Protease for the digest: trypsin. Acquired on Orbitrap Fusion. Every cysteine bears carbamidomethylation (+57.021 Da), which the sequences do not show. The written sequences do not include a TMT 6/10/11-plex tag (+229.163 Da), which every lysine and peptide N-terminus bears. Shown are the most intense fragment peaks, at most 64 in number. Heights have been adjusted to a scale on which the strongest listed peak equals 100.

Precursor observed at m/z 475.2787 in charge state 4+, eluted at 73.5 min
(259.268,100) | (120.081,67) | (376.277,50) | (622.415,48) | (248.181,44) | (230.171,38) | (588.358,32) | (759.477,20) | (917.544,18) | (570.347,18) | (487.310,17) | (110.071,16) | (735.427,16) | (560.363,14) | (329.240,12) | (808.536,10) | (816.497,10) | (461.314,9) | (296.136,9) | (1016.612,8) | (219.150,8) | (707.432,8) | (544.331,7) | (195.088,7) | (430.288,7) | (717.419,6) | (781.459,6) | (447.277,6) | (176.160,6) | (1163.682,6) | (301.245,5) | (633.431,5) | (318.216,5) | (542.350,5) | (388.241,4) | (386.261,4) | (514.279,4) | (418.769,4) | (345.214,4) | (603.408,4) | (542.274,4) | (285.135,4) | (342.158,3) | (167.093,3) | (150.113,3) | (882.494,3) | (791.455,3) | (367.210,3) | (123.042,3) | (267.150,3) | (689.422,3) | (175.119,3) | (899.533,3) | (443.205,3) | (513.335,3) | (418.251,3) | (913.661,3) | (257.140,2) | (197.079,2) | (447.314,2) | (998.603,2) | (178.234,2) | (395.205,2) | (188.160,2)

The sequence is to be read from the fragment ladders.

Precursor record: m/z 475.2787 | charge 4+ | neutral mass 1897.086 Da.

y series | from C-terminus | start H2O + H+ (19.018):
y1 376.277: +357.259 = K(+229.16)
y3 622.415: +246.138 = a mass that would fit F + V
y4 759.477: +137.062 = H
y5 816.497: +57.020 = G
y6 917.544: +101.047 = T
y7 1016.612: +99.068 = V
y8 1163.682: +147.070 = F
MH+ - last y ion: 734.41 = an unread stretch

The b ions, taken from the N-terminus, build up from a proton (1.007):
b1 329.240: +328.233 = V with the terminal +229.16
b2 430.288: +101.048 = T
b3 487.310: +57.022 = G
b4 588.358: +101.048 = T
b5 735.427: +147.069 = F
b6 882.494: +147.067 = F

These steps get as far as VTGTFFVTGH[246.138 Da]K, leaving the gaps open.

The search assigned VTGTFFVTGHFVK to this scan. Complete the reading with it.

- FV: calculated 246.137, observed 246.138
Total: 1897.087 Da calculated, 1897.086 Da from the precursor.

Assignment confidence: almost certain
Peak labels: 110.071 imm. H, 120.081 imm. F, 167.093 internal GH-CO, 195.088 internal GH, 230.171 intact tag, 257.140 internal HF-CO, 285.135 internal HF, 296.136 internal TGH, 301.245 a1, 329.240 b1, 342.158 internal GHF, 376.277 y1, 395.205 internal VTGH, 430.288 b2, 443.205 internal TGHF, 487.310 b3, 560.363 a4, 570.347 b4-H2O, 588.358 b4, 622.415 y3, 707.432 a5, 717.419 b5-H2O, 735.427 b5, 759.477 y4, 816.497 y5, 882.494 b6, 899.533 y6-H2O, 917.544 y6, 998.603 y7-H2O, 1016.612 y7, 1163.682 y8